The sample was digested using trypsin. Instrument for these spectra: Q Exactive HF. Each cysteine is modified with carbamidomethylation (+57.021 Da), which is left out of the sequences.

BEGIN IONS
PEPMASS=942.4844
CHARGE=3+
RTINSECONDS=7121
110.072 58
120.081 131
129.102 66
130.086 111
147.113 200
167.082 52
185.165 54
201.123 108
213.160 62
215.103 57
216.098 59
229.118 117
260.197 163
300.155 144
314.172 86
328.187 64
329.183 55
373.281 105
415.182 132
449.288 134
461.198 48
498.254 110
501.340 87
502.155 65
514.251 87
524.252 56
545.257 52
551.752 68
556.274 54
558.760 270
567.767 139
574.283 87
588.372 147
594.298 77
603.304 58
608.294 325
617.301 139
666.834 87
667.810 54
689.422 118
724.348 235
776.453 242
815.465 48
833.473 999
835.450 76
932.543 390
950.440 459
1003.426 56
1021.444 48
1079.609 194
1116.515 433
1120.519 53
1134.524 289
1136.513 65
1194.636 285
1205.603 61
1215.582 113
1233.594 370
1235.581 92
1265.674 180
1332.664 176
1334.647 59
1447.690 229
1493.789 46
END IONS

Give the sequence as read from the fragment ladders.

The precursor appears at m/z 942.4844 with charge 3+; its neutral mass is 2824.431 Da.

The y series is read from the C-terminus and starts from water plus a proton (19.018):
y1 147.113: +128.095 = K
y2 260.197: +113.084 = L/I
y3 373.281: +113.084 = L/I
y4 501.340: +128.059 = Q
y5 588.372: +87.032 = S
y6 689.422: +101.050 = T
y7 776.453: +87.031 = S
y8 833.473: +57.020 = G
y9 932.543: +99.070 = V
y10 1079.609: +147.066 = F
y11 1194.636: +115.027 = D
y12 1265.674: +71.038 = A
y14 1493.789: +228.115 = possibly D + L/I, or E + V (order not shown)
Step from the last y ion to MH+: 1331.65 = a gap that this step does not resolve

b ladder as read from the N-terminus, with a proton (1.007) as the base:
b2 213.160: +212.153 = possibly L/I + V (order not shown)
b4 449.288: +236.128 = possibly H + V (order not shown)
b? 950.440: +501.152 = a gap that this step does not resolve
b? 1134.524: +184.084 = possibly P + S (order not shown)
b? 1233.594: +99.070 = V
b? 1332.664: +99.070 = V
b? 1447.690: +115.026 = D

The complement of y 1265.674 lies 113.08 from b 1447.690: L/I

That gives [212.153][236.128][501.152][184.084]VVDLADFVGSTSQLLK; these steps do not settle the rest. Read L as L or I.

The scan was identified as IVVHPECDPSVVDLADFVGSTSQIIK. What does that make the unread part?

212.153 Da is IV, whose residues add up to 212.152.
236.128 Da is VH, whose residues add up to 236.127.
501.152 Da is PEC[Carbamidomethyl]D, whose residues add up to 501.153.
184.084 Da is PS, whose residues add up to 184.085.
Whole peptide: calculated 2824.432 Da, measured 2824.431.

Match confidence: 99%
Matched peaks:
  147.113 y1
  260.197 y2
  373.281 y3
  501.340 y4
  588.372 y5
  689.422 y6
  776.453 y7
  833.473 y8
  932.543 y9
  1079.609 y10
  1194.636 y11
  1265.674 y12
  1493.789 y14
  213.160 b2
  449.288 b4
  950.440 b8
  524.252 b9^2+
  1134.524 b10
  567.767 b10^2+
  1233.594 b11
  617.301 b11^2+
  1332.664 b12
  666.834 b12^2+
  1447.690 b13
  724.348 b13^2+
  129.102 y1-H2O
  130.086 y1-NH3
  815.465 y8-H2O
  1116.515 b10-H2O
  558.760 b10-H2O^2+
  1215.582 b11-H2O
  608.294 b11-H2O^2+
  185.165 a2
  1205.603 a11
  201.123 int. DL-CO
  215.103 int. VD
  216.098 int. SQ
  229.118 int. DL
  300.155 int. DLA
  314.172 int. VVD
  328.187 int. VDL
  329.183 int. SQI
  415.182 int. DLAD
  498.254 int. PSVVD
  110.072 H immonium
  120.081 F immonium